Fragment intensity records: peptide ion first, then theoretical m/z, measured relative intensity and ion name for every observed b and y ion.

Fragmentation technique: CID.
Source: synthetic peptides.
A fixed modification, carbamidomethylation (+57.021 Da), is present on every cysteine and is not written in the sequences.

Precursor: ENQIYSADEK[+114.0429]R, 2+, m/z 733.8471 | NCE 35
mass=244.093 ab=4 annotation=b2
mass=372.151 ab=14 annotation=b3
mass=417.257 ab=13 annotation=y2
mass=485.235 ab=14 annotation=b4
mass=491.733 ab=1 annotation=y7++
mass=546.299 ab=26 annotation=y3
mass=548.275 ab=2 annotation=y8++
mass=612.304 ab=10 annotation=y9++
mass=648.299 ab=14 annotation=b5
mass=661.326 ab=32 annotation=y4
mass=669.326 ab=8 annotation=y10++
mass=806.368 ab=3 annotation=b7
mass=819.396 ab=74 annotation=y6
mass=921.395 ab=4 annotation=b8
mass=982.459 ab=100 annotation=y7
mass=1050.438 ab=2 annotation=b9
mass=1095.543 ab=18 annotation=y8
mass=1223.601 ab=2 annotation=y9
mass=1292.575 ab=3 annotation=b10

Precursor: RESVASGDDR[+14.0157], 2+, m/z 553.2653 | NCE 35
mass=189.135 ab=26 annotation=y1
mass=286.151 ab=3 annotation=b2
mass=304.162 ab=69 annotation=y2
mass=373.183 ab=2 annotation=b3
mass=401.688 ab=1 annotation=b8++
mass=472.251 ab=7 annotation=b4
mass=475.215 ab=16 annotation=y9++
mass=563.242 ab=5 annotation=y5
mass=630.321 ab=7 annotation=b6
mass=634.279 ab=3 annotation=y6
mass=733.348 ab=3 annotation=y7
mass=802.369 ab=100 annotation=b8
mass=820.380 ab=5 annotation=y8
mass=917.396 ab=33 annotation=b9
mass=949.422 ab=4 annotation=y9

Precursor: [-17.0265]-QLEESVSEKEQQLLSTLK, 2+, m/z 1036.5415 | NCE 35
mass=354.166 ab=24 annotation=b3
mass=361.245 ab=11 annotation=y3
mass=448.277 ab=39 annotation=y4
mass=483.209 ab=24 annotation=b4
mass=507.243 ab=3 annotation=b9++
mass=561.361 ab=27 annotation=y5
mass=570.241 ab=21 annotation=b5
mass=571.764 ab=10 annotation=b10++
mass=594.353 ab=11 annotation=y10++
mass=635.794 ab=8 annotation=b11++
mass=658.875 ab=2 annotation=y11++
mass=669.309 ab=11 annotation=b6
mass=674.445 ab=26 annotation=y6
mass=699.823 ab=66 annotation=b12++
mass=702.391 ab=20 annotation=y12++
mass=751.925 ab=15 annotation=y13++
mass=756.341 ab=73 annotation=b7
mass=795.441 ab=75 annotation=y14++
mass=802.503 ab=20 annotation=y7
mass=812.907 ab=5 annotation=b14++
mass=856.423 ab=2 annotation=b15++
mass=859.962 ab=39 annotation=y15++
mass=885.384 ab=2 annotation=b8
mass=906.947 ab=2 annotation=b16++
mass=924.483 ab=15 annotation=y16++
mass=930.562 ab=41 annotation=y8
mass=963.489 ab=2 annotation=b17++
mass=981.026 ab=1 annotation=y17++
mass=1013.479 ab=6 annotation=b9
mass=1059.604 ab=68 annotation=y9
mass=1142.521 ab=33 annotation=b10
mass=1187.699 ab=75 annotation=y10
mass=1270.580 ab=17 annotation=b11
mass=1316.742 ab=30 annotation=y11
mass=1398.638 ab=17 annotation=b12
mass=1403.774 ab=100 annotation=y12
mass=1502.842 ab=12 annotation=y13
mass=1511.722 ab=10 annotation=b13
mass=1589.875 ab=9 annotation=y14
mass=1624.807 ab=9 annotation=b14
mass=1711.839 ab=3 annotation=b15
mass=1718.917 ab=1 annotation=y15
mass=1812.886 ab=1 annotation=b16
mass=1925.970 ab=1 annotation=b17

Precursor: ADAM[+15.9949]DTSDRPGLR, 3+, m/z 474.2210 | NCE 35
mass=175.119 ab=2 annotation=y1
mass=187.071 ab=15 annotation=b2
mass=258.108 ab=6 annotation=b3
mass=299.693 ab=9 annotation=y5++
mass=345.224 ab=1 annotation=y3
mass=357.206 ab=4 annotation=y6++
mass=400.722 ab=19 annotation=y7++
mass=405.144 ab=6 annotation=b4
mass=442.277 ab=8 annotation=y4
mass=451.246 ab=40 annotation=y8++
mass=490.193 ab=2 annotation=b9++
mass=508.760 ab=68 annotation=y9++
mass=520.171 ab=5 annotation=b5
mass=538.719 ab=1 annotation=b10++
mass=582.277 ab=57 annotation=y10++
mass=598.378 ab=3 annotation=y5
mass=617.796 ab=100 annotation=y11++
mass=621.218 ab=2 annotation=b6
mass=623.772 ab=1 annotation=b12++
mass=675.309 ab=38 annotation=y12++

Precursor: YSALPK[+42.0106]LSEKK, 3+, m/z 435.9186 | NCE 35
mass=147.113 ab=2 annotation=y1
mass=251.103 ab=12 annotation=b2
mass=275.208 ab=5 annotation=y2
mass=322.140 ab=2 annotation=b3
mass=351.695 ab=2 annotation=b6++
mass=387.740 ab=1 annotation=y6++
mass=408.237 ab=1 annotation=b7++
mass=491.282 ab=2 annotation=y4
mass=492.808 ab=10 annotation=y8++
mass=528.327 ab=100 annotation=y9++
mass=532.277 ab=1 annotation=b5
mass=571.843 ab=72 annotation=y10++
mass=604.366 ab=3 annotation=y5
mass=871.525 ab=2 annotation=y7

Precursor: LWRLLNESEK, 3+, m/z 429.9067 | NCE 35
mass=147.113 ab=2 annotation=y1
mass=228.640 ab=2 annotation=b3++
mass=285.182 ab=3 annotation=b4++
mass=300.171 ab=7 annotation=b2
mass=303.640 ab=2 annotation=y5++
mass=341.724 ab=8 annotation=b5++
mass=363.187 ab=8 annotation=y3
mass=398.745 ab=3 annotation=b6++
mass=456.272 ab=3 annotation=b3
mass=463.266 ab=2 annotation=b7++
mass=492.230 ab=7 annotation=y4
mass=494.775 ab=37 annotation=y8++
mass=569.356 ab=6 annotation=b4
mass=571.304 ab=3 annotation=b9++
mass=587.814 ab=100 annotation=y9++
mass=606.273 ab=23 annotation=y5
mass=682.440 ab=5 annotation=b5
mass=719.357 ab=1 annotation=y6